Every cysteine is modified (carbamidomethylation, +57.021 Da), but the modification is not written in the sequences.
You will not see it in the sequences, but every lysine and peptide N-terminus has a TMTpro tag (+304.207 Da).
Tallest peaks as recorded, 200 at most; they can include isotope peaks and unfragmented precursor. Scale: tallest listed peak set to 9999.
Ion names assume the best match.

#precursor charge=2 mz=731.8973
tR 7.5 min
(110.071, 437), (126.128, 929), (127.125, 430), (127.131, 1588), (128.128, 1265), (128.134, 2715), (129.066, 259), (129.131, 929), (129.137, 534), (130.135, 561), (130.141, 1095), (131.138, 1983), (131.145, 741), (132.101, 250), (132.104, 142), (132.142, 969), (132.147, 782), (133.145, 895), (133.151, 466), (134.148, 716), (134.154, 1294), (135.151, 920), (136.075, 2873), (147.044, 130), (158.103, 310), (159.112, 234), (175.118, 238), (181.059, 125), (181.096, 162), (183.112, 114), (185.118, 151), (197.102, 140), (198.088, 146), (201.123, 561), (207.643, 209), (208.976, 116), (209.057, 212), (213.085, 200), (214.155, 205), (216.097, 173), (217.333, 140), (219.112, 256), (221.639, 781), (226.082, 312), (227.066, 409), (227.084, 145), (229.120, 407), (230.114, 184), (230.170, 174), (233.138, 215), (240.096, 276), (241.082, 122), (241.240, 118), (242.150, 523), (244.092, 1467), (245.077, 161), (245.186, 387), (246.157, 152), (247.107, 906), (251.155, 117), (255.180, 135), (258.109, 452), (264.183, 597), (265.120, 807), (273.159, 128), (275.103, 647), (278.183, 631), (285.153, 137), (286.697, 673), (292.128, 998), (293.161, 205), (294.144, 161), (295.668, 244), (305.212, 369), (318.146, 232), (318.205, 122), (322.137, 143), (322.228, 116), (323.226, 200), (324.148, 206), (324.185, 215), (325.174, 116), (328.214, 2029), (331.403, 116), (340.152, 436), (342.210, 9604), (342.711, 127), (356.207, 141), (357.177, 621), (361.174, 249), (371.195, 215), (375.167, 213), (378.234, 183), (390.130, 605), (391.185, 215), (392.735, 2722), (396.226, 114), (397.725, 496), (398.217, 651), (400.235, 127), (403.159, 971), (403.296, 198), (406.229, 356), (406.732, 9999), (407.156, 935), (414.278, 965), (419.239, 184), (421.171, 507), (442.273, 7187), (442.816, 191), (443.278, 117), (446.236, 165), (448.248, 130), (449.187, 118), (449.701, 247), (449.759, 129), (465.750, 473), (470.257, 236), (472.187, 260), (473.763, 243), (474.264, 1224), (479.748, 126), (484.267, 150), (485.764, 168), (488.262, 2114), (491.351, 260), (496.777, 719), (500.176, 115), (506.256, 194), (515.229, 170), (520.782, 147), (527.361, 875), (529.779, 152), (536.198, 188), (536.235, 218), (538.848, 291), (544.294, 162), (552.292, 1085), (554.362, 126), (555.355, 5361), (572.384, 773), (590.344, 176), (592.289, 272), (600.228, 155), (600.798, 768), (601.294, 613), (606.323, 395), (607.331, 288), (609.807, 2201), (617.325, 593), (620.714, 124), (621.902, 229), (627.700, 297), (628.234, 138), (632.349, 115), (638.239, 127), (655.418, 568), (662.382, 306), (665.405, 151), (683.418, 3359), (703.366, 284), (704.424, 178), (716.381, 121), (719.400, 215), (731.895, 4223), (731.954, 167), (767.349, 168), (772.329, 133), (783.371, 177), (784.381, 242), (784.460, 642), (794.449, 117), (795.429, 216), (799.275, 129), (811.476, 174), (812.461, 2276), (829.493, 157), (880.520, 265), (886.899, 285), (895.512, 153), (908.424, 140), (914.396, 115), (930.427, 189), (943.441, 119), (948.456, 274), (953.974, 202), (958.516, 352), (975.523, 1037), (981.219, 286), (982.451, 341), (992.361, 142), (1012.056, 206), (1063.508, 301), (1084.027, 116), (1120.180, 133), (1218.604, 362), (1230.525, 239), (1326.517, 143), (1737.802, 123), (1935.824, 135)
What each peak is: b4++ (406.73), b1 (442.27), b2 (555.36), precursor++ (731.90), b3 (683.42), Y immonium (136.08), reporter (128.13), b4 (812.46), b7++ (609.81), reporter (131.14), reporter (127.13), int. QD (244.09), reporter (134.15), reporter (128.13), reporter (130.14), b6++ (552.29), b5 (975.52), int. YQ (292.13), int. QEY-H2O (403.16), reporter (132.14), a1 (414.28), int. YQD (407.16), reporter (129.13), reporter (126.13), reporter (135.15), reporter (133.15), a2 (527.36), reporter (132.15), b7-H2O++ (600.80), reporter (131.15), reporter (134.15), b4-NH3++ (398.22), a4 (784.46), int. QDL (357.18), b7-H2O++ 13C (601.29), a3 (655.42), int. DL-CO (201.12), reporter (130.14), reporter (129.14), int. LQ (242.15), int. QEY (421.17), b4-H2O++ (397.73), reporter (133.15), int. QE (258.11), H immonium (110.07), reporter (127.13), int. DL (229.12), y2 (245.19), cleaved tag (305.21), b7 (1218.60), int. QE-H2O (240.10), y4-H2O (470.26), b4-NH3 (795.43), int. LQ-CO (214.16), int. EYQD (536.20), int. QE-CO (230.11), int. QD-CO (216.10), b3-H2O (665.41), y7 (908.42), b5-NH3++ (479.75), b1 13C (443.28), b4-H2O (794.45)
Candidates, best first:
#1 HLQEYQDLL - high, 98%
Mass error: +0.8 ppm; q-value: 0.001; Order not shown by the fragments: none

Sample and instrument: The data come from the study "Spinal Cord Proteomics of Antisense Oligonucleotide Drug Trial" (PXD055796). The sample derives from Homo sapiens. Recorded for this sample: run type: fraction series; material: spinal cord tissue; extract: high-pH reversed-phase peptide fraction; fraction: 55. Digested with trypsin. Acquisition: HCD on Orbitrap Astral.